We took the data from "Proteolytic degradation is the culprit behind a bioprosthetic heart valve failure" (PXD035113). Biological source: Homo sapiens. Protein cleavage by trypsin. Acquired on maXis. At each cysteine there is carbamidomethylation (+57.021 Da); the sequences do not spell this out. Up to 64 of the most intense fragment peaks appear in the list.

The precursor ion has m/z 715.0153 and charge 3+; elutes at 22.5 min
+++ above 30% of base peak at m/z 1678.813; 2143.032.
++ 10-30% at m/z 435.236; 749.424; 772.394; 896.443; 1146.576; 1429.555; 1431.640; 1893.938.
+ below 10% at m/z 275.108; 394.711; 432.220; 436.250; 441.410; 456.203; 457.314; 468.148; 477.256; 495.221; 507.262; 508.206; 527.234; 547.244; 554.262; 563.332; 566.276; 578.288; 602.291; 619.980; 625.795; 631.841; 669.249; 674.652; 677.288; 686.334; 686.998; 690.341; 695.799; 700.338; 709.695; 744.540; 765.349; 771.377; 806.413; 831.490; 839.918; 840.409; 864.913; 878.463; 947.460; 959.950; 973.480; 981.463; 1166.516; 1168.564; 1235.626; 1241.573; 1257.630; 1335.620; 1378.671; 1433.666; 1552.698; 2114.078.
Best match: SYTIHYSEQGVEWKPYR
How sure: secure
Mods: none
Formula: C99H139N25O29
Precursor mass error: +3.3 ppm
Intensity explained: 45%
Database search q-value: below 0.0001
Protein match: Coagulation factor V (F5, P12259)
Position in protein: 2152-2168
Protein's organism: Homo sapiens
Peak assignments:
435.236: y3
508.206: YSEQ internal
563.332: y4
602.291: b5
749.424: y5
765.349: b6
771.377: y12++
839.918: y13++
878.463: y6
896.443: y14++
1166.516: b10
1378.671: y11
1678.813: y13
2143.032: precursor